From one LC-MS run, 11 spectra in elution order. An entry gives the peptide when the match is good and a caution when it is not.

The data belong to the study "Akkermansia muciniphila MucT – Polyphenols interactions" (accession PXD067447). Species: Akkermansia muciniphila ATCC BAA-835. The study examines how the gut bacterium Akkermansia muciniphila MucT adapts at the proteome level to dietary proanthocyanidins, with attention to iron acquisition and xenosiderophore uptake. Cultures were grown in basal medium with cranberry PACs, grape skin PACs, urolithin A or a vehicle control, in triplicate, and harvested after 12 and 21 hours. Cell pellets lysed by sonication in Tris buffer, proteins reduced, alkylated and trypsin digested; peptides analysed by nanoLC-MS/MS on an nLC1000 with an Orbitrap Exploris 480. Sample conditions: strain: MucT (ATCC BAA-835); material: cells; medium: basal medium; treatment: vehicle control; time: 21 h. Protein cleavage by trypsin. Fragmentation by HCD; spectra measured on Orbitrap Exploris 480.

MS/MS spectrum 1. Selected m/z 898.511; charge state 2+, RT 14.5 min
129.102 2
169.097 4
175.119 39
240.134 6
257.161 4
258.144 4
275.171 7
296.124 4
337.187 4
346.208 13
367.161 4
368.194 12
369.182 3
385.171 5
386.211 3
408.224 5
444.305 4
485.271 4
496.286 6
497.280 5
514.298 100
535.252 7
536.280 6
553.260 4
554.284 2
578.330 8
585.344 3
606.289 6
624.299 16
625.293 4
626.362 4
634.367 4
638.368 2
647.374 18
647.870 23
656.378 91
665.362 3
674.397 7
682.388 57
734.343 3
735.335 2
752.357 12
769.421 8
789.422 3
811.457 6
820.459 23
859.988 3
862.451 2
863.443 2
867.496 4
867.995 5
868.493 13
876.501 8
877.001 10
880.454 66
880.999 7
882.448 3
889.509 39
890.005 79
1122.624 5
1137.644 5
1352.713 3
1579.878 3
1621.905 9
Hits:
#1 AGKIDPVIGRDTEIRR, 0.90
Bonds covered: 6 of 15
Fragment matches: 175.12: y1; 444.31: y3; 674.40: y5; 789.42: y6; 656.38: y11^2; 257.16: b3; 485.27: b5; 1122.62: b11; 1352.71: b13; 1621.91: b15; 811.46: b15^2; 647.37: y11-18^2; 647.87: y11-17^2; 240.13: b3-17; 889.51: prec-18^2; 890.01: prec-17^2

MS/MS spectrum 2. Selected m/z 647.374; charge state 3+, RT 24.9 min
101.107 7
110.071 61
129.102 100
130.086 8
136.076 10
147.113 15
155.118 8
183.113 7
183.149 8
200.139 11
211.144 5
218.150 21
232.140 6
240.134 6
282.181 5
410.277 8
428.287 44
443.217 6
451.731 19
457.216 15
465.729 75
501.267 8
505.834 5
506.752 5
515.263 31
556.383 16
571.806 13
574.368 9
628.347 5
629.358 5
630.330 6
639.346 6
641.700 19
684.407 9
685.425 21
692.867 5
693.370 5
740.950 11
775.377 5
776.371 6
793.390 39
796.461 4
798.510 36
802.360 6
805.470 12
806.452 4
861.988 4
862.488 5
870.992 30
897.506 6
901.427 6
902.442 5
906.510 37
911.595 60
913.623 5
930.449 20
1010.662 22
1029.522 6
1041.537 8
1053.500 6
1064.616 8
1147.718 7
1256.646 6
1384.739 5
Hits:
#1 KAMELGYHVLLEKPIAK, 0.99
Bonds covered: 15 of 16
Fragment matches: 147.11: y1; 218.15: y2; 428.29: y4; 556.38: y5; 685.43: y6; 798.51: y7; 911.60: y8; 1010.66: y9; 505.83: y9^2; 1147.72: y10; 574.37: y10^2; 684.41: y12^2; 740.95: y13^2; 805.47: y14^2; 870.99: y15^2; 906.51: y16^2; 200.14: b2; 630.33: b6; 793.39: b7; 930.45: b8; 465.73: b8^2; 1029.52: b9; 515.26: b9^2; 571.81: b10^2; 628.35: b11^2; 1384.74: b12; 692.87: b12^2; 861.99: b15^2; 897.51: b16^2; 129.10: y1-18; 130.09: y1-17; 410.28: y4-18; 796.46: y14-18^2; 183.11: b2-17; 775.38: b7-18; 776.37: b7-17; 457.22: b8-17^2; 506.75: b9-17^2; 101.11: a1; 641.70: prec-17^3; 183.15: PI-28 internal; 211.14: PI internal; 282.18: PIA internal; 110.07: Imm-H; 136.08: Imm-Y; 693.37: b12^2 M+1; 862.49: b15^2 M+1

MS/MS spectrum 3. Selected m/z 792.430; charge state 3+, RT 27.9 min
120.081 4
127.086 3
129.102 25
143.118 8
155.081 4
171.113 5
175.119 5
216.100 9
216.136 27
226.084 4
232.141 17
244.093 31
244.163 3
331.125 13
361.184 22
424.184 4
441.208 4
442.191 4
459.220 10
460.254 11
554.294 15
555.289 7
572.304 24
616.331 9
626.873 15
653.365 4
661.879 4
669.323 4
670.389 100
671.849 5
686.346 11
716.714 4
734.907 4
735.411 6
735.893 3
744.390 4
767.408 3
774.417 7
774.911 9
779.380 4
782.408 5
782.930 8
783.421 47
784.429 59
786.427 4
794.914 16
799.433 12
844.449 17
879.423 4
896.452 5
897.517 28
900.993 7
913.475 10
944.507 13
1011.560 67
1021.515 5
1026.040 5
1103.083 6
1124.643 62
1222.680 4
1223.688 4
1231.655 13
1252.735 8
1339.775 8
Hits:
#1 AVGPYSLVTQQPLGGKAQYGGQR, 0.90
Bonds covered: 12 of 22
Fragment matches: 175.12: y1; 779.38: y7; 1021.52: y10; 1231.66: y12; 616.33: y12^2; 744.39: y14^2; 794.91: y15^2; 844.45: y16^2; 900.99: y17^2; 944.51: y18^2; 1026.04: y19^2; 716.71: y20^3; 1103.08: y21^2; 171.11: b2; 671.85: y13-17^2; 143.12: a2

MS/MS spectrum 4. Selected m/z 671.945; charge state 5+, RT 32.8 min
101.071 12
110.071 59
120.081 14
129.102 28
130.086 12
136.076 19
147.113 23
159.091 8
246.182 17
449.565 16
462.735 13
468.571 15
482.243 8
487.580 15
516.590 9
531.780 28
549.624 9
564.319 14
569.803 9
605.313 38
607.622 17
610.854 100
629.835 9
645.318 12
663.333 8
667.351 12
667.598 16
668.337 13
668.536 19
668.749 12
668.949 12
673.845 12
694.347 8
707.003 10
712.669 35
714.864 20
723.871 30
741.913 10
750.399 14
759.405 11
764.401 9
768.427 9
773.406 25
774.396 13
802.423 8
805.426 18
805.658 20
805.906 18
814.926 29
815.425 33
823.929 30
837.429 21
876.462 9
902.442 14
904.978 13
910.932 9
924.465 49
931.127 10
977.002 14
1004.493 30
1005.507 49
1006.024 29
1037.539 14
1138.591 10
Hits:
#1 HGEAARMPLVFHGGSGSELSDIREAVSYGVVK, 0.90
Bonds covered: 15 of 31
Fragment matches: 147.11: y1; 246.18: y2; 610.85: y11^2; 768.43: y14^2; 876.46: y16^2; 904.98: y17^2; 977.00: y19^2; 1005.51: y20^2; 482.24: b9^2; 531.78: b10^2; 605.31: b11^2; 673.85: b12^2; 449.57: b12^3; 468.57: b13^3; 487.58: b14^3; 516.59: b15^3; 910.93: b18^2; 607.62: b18^3; 645.32: b19^3; 712.67: b21^3; 931.13: b27^3; 1004.49: b29^3; 129.10: y1-18; 130.09: y1-17; 668.34: prec-18^5; 668.54: prec-17^5; 110.07: Imm-H; 120.08: Imm-F; 136.08: Imm-Y
Likely interfering peptide: GAQKEAAERFGISTVTISSWMKASK, 4+, precursor 671.60. Ions: 564.32: y5; 750.40: y6; 837.43: y7; 924.47: y8; 1138.59: y10

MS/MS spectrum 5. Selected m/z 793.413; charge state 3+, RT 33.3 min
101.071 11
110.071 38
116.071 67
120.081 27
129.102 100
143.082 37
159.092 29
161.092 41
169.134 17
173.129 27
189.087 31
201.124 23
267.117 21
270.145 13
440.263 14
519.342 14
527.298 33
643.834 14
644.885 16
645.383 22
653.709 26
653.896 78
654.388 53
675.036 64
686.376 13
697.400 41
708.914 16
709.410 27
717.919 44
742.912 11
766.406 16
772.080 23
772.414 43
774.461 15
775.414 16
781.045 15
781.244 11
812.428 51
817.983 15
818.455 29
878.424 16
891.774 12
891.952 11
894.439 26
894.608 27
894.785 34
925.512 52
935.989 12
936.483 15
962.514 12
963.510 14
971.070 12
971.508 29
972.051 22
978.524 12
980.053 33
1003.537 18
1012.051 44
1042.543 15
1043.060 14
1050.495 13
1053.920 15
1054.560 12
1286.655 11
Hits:
#1 M[Oxidation]FEDNKLLGNFKLDGISPAPR, 0.90
Bonds covered: 7 of 20
Fragment matches: 440.26: y4; 527.30: y5; 697.40: y7; 812.43: y8; 925.51: y9; 686.38: y13^2; 742.91: y14^2; 267.12: a2; 772.08: prec-64^3; 120.08: Imm-F; 772.41: prec-64^3 M+1

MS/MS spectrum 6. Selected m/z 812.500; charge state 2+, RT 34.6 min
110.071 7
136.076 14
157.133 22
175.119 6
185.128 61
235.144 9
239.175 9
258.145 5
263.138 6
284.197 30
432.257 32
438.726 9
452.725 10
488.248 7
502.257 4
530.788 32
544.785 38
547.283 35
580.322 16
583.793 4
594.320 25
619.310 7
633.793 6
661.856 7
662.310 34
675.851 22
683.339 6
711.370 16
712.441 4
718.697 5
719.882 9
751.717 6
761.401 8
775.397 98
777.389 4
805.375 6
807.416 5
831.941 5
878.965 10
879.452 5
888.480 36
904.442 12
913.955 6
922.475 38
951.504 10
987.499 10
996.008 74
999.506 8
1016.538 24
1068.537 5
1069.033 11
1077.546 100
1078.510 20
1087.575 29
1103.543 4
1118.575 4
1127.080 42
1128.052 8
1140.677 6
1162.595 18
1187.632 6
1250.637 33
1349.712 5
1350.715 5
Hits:
#1 TVGIIGLGNIGRNLVK, 0.25
Fragment matches: 1140.68: y11; 712.44: y14^2; 258.15: b3
Likely interfering peptide: LAVYFSNRHVYAQIIDDTVGR, 3+, precursor 813.09. Ions: 175.12: y1; 185.13: b2; 284.20: b3; 432.26: y4; 547.28: y5; 662.31: y6; 775.40: y7; 888.48: y8; 951.50: b8; 1016.54: y9; 1087.58: y10; 1187.63: b10; 1250.64: y11; 1349.71: y12

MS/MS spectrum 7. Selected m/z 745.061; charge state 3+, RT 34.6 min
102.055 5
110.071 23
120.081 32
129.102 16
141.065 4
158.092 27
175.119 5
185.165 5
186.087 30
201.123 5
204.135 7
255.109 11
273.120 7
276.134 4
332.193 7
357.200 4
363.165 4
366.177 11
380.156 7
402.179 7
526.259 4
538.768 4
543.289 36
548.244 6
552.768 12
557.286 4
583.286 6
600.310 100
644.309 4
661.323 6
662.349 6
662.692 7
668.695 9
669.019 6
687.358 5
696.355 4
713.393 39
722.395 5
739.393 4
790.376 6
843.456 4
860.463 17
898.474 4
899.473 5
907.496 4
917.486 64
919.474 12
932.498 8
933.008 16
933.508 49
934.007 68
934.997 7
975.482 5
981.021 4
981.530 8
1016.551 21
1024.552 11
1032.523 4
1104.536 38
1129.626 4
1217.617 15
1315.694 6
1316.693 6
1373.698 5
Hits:
#1 NASFQIEKGEIVGFLGPNGAGK, 0.99
Bonds covered: 17 of 21
Fragment matches: 204.14: y2; 332.19: y4; 543.29: y6; 600.31: y7; 713.39: y8; 357.20: y8^2; 860.46: y9; 917.49: y10; 1016.55: y11; 1129.63: y12; 1315.69: y14; 722.40: y15^2; 843.46: y17^2; 907.50: y18^2; 981.02: y19^2; 1024.55: y20^2; 186.09: b2; 273.12: b3; 548.24: b5; 661.32: b6; 790.38: b7; 975.48: b9; 1104.54: b10; 552.77: b10^2; 1217.62: b11; 1316.69: b12; 1373.70: b13; 687.36: b13^2; 129.10: y1-18; 526.26: y6-17; 583.29: y7-17; 696.36: y8-17; 898.47: y18-18^2; 255.11: b3-18; 402.18: b4-18; 644.31: b6-17; 158.09: a2; 739.39: prec-17^3; 276.13: FQ internal; 363.17: SFQ internal; 102.06: Imm-E; 120.08: Imm-F; 981.53: y19^2 M+1

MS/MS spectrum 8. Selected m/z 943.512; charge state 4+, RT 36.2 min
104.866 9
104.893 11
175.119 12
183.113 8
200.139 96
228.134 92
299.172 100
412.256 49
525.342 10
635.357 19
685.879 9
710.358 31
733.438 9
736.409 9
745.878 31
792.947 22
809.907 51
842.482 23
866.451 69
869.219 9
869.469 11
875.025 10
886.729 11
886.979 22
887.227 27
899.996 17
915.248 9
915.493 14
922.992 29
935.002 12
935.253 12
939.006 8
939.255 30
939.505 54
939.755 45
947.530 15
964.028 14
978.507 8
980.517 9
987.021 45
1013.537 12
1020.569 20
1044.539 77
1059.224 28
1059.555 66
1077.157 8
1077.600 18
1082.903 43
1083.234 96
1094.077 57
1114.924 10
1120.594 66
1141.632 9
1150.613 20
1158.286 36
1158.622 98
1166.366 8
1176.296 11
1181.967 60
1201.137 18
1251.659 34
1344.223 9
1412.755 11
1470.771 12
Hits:
#1 NLAIIAHVDHGKTTLVDQLLQAGGAYRANQAVQER, 0.99
Bonds covered: 21 of 34
Fragment matches: 175.12: y1; 710.36: y13^2; 745.88: y14^2; 809.91: y15^2; 866.45: y16^2; 922.99: y17^2; 987.02: y18^2; 1044.54: y19^2; 1094.08: y20^2; 1150.61: y21^2; 1201.14: y22^2; 1251.66: y23^2; 1344.22: y25^2; 1412.76: y26^2; 980.52: y27^3; 1013.54: y28^3; 1059.22: y29^3; 1082.90: y30^3; 1120.59: y31^3; 1158.29: y32^3; 1181.97: y33^3; 886.73: y33^4; 228.13: b2; 299.17: b3; 412.26: b4; 525.34: b5; 733.44: b7; 947.53: b9; 635.36: b12^2; 685.88: b13^2; 736.41: b14^2; 792.95: b15^2; 842.48: b16^2; 900.00: b17^2; 964.03: b18^2; 1020.57: b19^2; 978.51: y18-17^2; 200.14: a2; 939.01: prec-18^4; 939.26: prec-17^4; 886.98: y33^4 M+1; 887.23: y33^4 M+2; 939.51: prec-17^4 M+1; 939.76: prec-17^4 M+2; 1059.56: y29^3 M+1; 1083.23: y30^3 M+1; 1158.62: y32^3 M+1

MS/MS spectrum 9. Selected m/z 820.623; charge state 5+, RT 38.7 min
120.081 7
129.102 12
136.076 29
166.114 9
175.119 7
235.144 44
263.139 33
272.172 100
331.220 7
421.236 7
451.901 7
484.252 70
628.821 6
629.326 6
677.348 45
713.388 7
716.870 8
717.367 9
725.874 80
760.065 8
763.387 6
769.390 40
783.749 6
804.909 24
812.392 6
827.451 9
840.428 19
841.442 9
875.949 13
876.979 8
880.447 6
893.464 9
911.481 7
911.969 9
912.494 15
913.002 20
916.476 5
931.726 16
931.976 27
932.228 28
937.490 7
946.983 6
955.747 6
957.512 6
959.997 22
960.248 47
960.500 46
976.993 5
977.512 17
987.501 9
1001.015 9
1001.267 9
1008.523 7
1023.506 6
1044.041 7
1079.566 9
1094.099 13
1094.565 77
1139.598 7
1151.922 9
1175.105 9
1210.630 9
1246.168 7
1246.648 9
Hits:
#1 VYLGNVSDYLEKVEREQALAAAAASPPSGAAEPGAGLDRR, 0.90
Bonds covered: 15 of 39
Fragment matches: 175.12: y1; 331.22: y2; 166.11: y2^2; 421.24: y8^2; 628.82: y13^2; 677.35: y14^2; 451.90: y14^3; 725.87: y15^2; 484.25: y15^3; 769.39: y16^2; 804.91: y17^2; 840.43: y18^2; 875.95: y19^2; 946.98: y21^2; 1151.92: y34^3; 263.14: b2; 1139.60: b20^2; 760.07: b20^3; 1175.11: b21^2; 783.75: b21^3; 1210.63: b22^2; 977.51: b28^3; 1094.57: y11-18; 716.87: y15-18^2; 717.37: y15-17^2; 629.33: b6-17; 235.14: a2; 136.08: Imm-Y

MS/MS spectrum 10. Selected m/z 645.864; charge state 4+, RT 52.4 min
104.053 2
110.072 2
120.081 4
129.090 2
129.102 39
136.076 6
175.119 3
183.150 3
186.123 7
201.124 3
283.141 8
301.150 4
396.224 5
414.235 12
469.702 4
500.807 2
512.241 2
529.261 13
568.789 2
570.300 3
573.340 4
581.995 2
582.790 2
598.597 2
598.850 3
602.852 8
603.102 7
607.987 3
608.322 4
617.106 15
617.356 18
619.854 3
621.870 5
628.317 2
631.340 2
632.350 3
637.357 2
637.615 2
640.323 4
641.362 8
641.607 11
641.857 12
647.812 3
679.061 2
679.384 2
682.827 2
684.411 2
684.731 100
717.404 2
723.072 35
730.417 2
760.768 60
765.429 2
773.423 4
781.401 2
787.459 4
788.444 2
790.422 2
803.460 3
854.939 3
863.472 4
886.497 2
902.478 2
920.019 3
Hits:
#1 DGKLDPVIGRASEIERVIQILCR, 0.90
Bonds covered: 10 of 22
Fragment matches: 175.12: y1; 632.35: y5; 500.81: y8^2; 621.87: y10^2; 765.43: y13^2; 684.73: y18^3; 723.07: y19^3; 760.77: y20^3; 803.46: y21^3; 602.85: y21^4; 617.11: y22^4; 301.15: b3; 414.24: b4; 529.26: b5; 863.47: y15-17^2; 920.02: y16-17^2; 283.14: b3-18; 396.22: b4-18; 512.24: b5-17; 641.36: prec-18^4; 641.61: prec-17^4; 186.12: GK internal; 603.10: y21^4 M+1; 617.36: y22^4 M+1; 641.86: prec-17^4 M+1

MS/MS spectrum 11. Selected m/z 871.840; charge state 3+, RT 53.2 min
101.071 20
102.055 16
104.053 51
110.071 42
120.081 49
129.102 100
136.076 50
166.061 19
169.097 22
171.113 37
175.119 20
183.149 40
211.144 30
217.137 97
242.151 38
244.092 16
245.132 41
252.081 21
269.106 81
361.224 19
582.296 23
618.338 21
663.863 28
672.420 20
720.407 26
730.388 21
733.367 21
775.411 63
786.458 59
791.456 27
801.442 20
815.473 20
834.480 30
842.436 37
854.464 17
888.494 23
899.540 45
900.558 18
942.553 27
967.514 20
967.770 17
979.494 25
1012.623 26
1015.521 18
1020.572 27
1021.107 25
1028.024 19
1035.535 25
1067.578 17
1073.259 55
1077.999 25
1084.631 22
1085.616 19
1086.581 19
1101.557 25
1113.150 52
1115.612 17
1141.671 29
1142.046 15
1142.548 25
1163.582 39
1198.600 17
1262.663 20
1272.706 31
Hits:
#1 IGAFGGAGVGKTVLIMELINNIAKAR, 0.99
Bonds covered: 13 of 25
Fragment matches: 175.12: y1; 672.42: y6; 786.46: y7; 899.54: y8; 1012.62: y9; 1141.67: y10; 1272.71: y11; 942.55: y17^2; 1084.63: y21^2; 1113.15: y22^2; 791.46: y23^3; 171.11: b2; 242.15: b3; 730.39: b9; 1115.61: b13; 801.44: b17^2; 102.06: Imm-E; 104.05: Imm-M; 120.08: Imm-F